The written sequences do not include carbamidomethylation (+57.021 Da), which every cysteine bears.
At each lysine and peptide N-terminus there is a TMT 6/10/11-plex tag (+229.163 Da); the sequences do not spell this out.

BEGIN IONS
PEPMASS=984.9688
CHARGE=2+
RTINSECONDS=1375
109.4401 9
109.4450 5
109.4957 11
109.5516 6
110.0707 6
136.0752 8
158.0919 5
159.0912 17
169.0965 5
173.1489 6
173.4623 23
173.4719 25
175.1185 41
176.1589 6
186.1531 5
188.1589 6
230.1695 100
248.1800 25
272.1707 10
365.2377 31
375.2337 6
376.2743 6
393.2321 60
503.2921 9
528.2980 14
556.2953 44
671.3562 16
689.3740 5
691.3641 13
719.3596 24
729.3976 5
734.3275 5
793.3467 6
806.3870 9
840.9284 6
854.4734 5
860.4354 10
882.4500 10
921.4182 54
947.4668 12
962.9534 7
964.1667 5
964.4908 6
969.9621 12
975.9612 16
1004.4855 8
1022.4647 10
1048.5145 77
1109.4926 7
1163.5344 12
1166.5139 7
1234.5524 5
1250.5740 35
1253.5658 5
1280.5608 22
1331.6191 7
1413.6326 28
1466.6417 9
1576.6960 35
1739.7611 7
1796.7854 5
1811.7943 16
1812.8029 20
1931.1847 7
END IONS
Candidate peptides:
* YYYSDTSGNWQSIR, 0.99
Theoretical neutral mass: 1967.9216 Da
Intensity explained: 71%
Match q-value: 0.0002
Source protein: Crh-like protein (CTHT_0057720, G0SCM1)
Taxon: Chaetomium thermophilum
Observed mass: 1967.923 Da
Residues whose order the peaks leave open: S12-I13
Fragment ions: 175.1185 = y1+, 375.2337 = y3+, 503.2921 = y4+, 689.3740 = y5+, 860.4354 = y7+, 947.4668 = y8+, 1048.5145 = y9+, 1163.5344 = y10+, 1250.5740 = y11+, 1413.6326 = y12+, 1576.6960 = y13+, 393.2321 = b1+, 556.2953 = b2+, 719.3596 = b3+, 806.3870 = b4+, 921.4182 = b5+, 1022.4647 = b6+, 1109.4926 = b7+, 1166.5139 = b8+, 1280.5608 = b9+, 1466.6417 = b10+, 158.0919 = y1-NH3+, 671.3562 = y5-H2O+, 365.2377 = a1+, 528.2980 = a2+, 691.3641 = a3+, 975.9612 = precursor-H2O++, 136.0752 = Imm-Y, 159.0912 = Imm-W, 230.1695 = cleaved tag

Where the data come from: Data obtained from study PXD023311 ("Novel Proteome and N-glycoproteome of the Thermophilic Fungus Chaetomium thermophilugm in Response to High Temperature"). Source organism: Thermochaetoides thermophila. Digestion protease: trypsin. Fragmentation by HCD; spectra measured on Q Exactive Plus.